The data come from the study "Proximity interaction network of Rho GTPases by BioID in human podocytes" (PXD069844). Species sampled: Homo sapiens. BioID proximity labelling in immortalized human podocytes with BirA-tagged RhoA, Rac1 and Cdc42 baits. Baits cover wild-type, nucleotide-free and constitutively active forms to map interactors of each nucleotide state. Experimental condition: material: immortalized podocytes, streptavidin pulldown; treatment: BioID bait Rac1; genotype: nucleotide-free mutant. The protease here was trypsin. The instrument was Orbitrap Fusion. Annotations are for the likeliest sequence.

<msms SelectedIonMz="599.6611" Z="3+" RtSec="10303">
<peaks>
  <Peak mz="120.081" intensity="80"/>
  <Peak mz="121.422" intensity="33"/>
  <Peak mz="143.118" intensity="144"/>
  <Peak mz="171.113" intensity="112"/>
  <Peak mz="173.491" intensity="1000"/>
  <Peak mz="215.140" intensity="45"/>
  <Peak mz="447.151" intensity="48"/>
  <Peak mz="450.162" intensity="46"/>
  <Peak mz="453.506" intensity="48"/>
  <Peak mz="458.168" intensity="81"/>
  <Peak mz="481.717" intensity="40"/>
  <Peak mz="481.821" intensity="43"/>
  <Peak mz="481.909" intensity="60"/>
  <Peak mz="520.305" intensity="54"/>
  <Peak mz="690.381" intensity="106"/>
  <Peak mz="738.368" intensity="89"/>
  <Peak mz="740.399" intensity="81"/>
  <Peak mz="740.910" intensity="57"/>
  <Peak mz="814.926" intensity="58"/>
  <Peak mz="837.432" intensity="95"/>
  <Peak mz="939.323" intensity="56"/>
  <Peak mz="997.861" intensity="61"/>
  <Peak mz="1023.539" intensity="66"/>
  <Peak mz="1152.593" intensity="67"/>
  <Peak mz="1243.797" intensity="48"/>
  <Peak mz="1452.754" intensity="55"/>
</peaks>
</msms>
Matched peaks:
738.368,y6
837.432,y7 +V
1023.539,y8 +K[Carboxymethyl]
1152.593,y9 +E
740.399,y12^2+ +TLL
171.113,b2 +VA
143.118,a2
120.081,F immonium
Candidate: VAFTLLEK[Carboxymethyl]VLDEFSK (prob. 0.40)
Precursor neutral mass: 1795.961 Da